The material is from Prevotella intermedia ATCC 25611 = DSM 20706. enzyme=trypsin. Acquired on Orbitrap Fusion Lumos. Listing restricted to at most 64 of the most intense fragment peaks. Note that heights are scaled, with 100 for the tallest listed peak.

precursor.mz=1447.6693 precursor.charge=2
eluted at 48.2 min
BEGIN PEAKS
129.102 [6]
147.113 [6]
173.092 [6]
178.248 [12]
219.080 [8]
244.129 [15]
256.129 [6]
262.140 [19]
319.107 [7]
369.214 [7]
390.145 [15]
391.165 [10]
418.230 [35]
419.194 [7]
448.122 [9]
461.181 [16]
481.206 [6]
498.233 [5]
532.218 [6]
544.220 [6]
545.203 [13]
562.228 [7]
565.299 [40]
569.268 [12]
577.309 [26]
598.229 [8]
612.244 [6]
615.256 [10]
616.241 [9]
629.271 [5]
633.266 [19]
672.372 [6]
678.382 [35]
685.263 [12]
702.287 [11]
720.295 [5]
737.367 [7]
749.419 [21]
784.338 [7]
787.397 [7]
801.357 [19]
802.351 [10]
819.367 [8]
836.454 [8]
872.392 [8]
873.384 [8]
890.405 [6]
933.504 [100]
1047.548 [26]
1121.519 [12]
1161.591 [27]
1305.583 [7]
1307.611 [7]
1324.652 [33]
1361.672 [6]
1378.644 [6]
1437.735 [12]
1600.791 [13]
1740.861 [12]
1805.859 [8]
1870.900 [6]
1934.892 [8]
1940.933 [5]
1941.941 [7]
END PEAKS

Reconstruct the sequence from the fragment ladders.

The precursor sits at m/z 1447.6693 with charge 2+, so the neutral mass is 2893.324 Da.

Start at 19.018 (water plus a proton) and follow the y series from the C-terminus:
y1 147.113: +128.095 = K
y2 262.140: +115.027 = D
y? 418.230: +156.090 = maybe R, or G + V; order not shown
y? 565.299: +147.069 = F
y? 678.382: +113.083 = L/I
y? 749.419: +71.037 = A
y? 836.454: +87.035 = S
y? 933.504: +97.050 = P
y? 1047.548: +114.044 = N
y? 1161.591: +114.043 = N
y? 1324.652: +163.061 = Y
y? 1437.735: +113.083 = L/I
y? 1600.791: +163.056 = Y
Difference between MH+ and the last y ion: 1293.54 = a gap that this step does not resolve

b-ion ladder, read starting at the N-terminus, from a single proton (1.007):
b2 173.092: +172.085 = maybe A + T; order not shown
b3 244.129: +71.037 = A
b4 391.165: +147.036 = M(+15.99)
b6 562.228: +171.063 = maybe G + N; order not shown
b7 633.266: +71.038 = A
b8 720.295: +87.029 = S
b9 819.367: +99.072 = V
b10 890.405: +71.038 = A

Given the precursor mass, the b ion at 890.405 and the y ion at 1600.791 break bonds that are 404.14 apart: a gap that this step does not resolve

Reading, N- to C-terminus: [172.085]AM(+15.99)[171.063]ASVA[404.14]YLYNNPSALF[156.090]DK (unresolved stretches are given as masses). Mass does not tell L from I, so L stands for either.

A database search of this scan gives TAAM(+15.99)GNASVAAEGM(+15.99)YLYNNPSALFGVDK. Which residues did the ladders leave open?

The gap of 172.085 is TA, calculated 172.085.
The gap of 171.063 is GN, calculated 171.064.
The gap of 404.14 is AEGM(+15.99), calculated 404.137.
The gap of 156.090 is GV, calculated 156.090.
The whole peptide comes to 2893.326 Da, against 2893.324 measured.

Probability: 99%
Ions assigned: 147.11 (y1), 262.14 (y2), 418.23 (y4), 565.30 (y5), 678.38 (y6), 749.42 (y7), 836.45 (y8), 933.50 (y9), 1047.55 (y10), 1161.59 (y11), 1324.65 (y12), 1437.74 (y13), 1600.79 (y14), 173.09 (b2), 244.13 (b3), 391.17 (b4), 562.23 (b6), 633.27 (b7), 720.30 (b8), 819.37 (b9), 890.41 (b10), 129.10 (y1-H2O), 1740.86 (y16-CH4SO), 1940.93 (y18-CH4SO), 498.23 (b6-CH4SO), 544.22 (b6-H2O), 545.20 (b6-NH3), 569.27 (b7-CH4SO), 615.26 (b7-H2O), 616.24 (b7-NH3), 702.29 (b8-H2O), 801.36 (b9-H2O), 872.39 (b10-H2O), 873.38 (b10-NH3), 219.08 (internal-AM(+15.99)), 256.13 (internal-PSA), 319.11 (internal-M(+15.99)GN), 369.21 (internal-PSAL), 390.15 (internal-AM(+15.99)GN), 419.19 (internal-FGVD), 1941.94 (y18-CH4SO iso1)